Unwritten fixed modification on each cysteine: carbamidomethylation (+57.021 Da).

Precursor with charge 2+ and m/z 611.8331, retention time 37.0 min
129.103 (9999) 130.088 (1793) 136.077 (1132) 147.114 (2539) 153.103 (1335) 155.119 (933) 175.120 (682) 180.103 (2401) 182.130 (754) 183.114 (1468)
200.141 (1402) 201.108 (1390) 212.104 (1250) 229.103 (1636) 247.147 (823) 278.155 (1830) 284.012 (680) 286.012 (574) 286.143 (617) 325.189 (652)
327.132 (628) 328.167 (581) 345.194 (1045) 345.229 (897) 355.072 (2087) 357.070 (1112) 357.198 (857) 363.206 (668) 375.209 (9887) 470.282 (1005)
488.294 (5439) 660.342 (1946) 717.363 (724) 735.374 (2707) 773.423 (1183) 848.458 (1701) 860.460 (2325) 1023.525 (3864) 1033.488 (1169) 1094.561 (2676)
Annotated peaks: 147.114 is y1, 278.155 is y2, 375.209 is y3, 488.294 is y4, 660.342 is y6, 773.423 is y7, 860.460 is y8, 1023.525 is y9, 1094.561 is y10, 200.141 is b2, 363.206 is b3, 735.374 is b7, 848.458 is b8, 129.103 is y1-H2O, 130.088 is y1-NH3, 357.198 is y3-H2O, 470.282 is y4-H2O, 182.130 is b2-H2O, 183.114 is b2-NH3, 345.194 is b3-H2O, 717.363 is b7-H2O, 201.108 is PM-CO internal, 229.103 is PM internal, 286.143 is LGD internal, 136.077 is immonium Y
Sequences that fit:
  KAYSLGDLPMK (prob. 0.99)
Molecular formula: C55H91N13O16S | Theoretical neutral mass: 1221.6427 Da | Cleavages seen: 9 of 10 | From protein: G protein-activated inward rectifier potassium channel 1 (KCNJ3, P48549) | Residues: 426-436 | Residues whose order the peaks leave open: G6-D7

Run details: The sample is from Homo sapiens. Fragmentation technique: HCD.